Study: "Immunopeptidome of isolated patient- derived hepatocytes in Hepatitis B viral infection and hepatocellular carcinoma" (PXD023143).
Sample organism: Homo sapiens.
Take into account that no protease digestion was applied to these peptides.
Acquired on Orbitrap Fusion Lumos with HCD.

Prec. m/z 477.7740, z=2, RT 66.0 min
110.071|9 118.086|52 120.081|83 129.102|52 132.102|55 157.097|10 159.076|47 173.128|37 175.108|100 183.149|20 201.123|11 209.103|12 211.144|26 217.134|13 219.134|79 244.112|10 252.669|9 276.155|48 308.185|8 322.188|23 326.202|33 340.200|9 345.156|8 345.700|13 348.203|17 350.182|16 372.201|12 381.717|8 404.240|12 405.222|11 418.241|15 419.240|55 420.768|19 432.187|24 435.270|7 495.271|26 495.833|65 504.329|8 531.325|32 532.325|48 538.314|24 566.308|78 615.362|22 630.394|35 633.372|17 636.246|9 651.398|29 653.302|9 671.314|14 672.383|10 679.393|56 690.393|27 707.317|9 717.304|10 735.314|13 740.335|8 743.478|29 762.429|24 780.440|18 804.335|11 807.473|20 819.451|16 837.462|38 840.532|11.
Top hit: FPIHAITGV (confidence 99%)
Modified residues: none; Monoisotopic mass: 953.5335 Da; Precursor error: -0.0 ppm; Intensity explained: 50%; Backbone bonds with an ion: 6 of 8; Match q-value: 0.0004; Observed mass: 953.533 Da; Order not fixed by the main ion series: P2-H4
Labelled peaks: imm H (110.071), y1 (118.086), imm F (120.081), y2-H2O (157.097), y2 (175.108), a2 (217.134), y3 (276.155), internal IHA (322.188), b6 2+ (340.200), internal PIH (348.203), b7-H2O 2+ (381.717), y8 2+ (404.240), internal PIHA (419.240), internal IHAI (435.270), b4 (495.271), internal PIHAI (532.325), a5 (538.314), b5 (566.308), internal PIHAIT (633.372), a6 (651.398), b6 (679.393), b7-H2O (762.429), b7 (780.440), y8 (807.473), b8-H2O (819.451), b8 (837.462)